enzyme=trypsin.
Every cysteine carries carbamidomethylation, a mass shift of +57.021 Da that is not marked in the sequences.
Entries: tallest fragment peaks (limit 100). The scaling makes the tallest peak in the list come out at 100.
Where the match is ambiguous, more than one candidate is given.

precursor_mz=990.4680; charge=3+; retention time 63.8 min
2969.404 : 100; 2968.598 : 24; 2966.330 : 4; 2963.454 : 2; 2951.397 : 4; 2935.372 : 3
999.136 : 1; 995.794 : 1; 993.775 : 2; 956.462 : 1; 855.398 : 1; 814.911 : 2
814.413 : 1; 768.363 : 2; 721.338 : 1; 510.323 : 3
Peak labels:
y6: 768.363
y7 +S: 855.398
y13(2+): 721.338
b14(2+): 814.413
parent: 2969.404
b14(2+) isotope: 814.911
Assignment: EAWDKLTDAQKELVTGEEASPEYFGR (0.60)
Precursor neutral mass: 2968.382 Da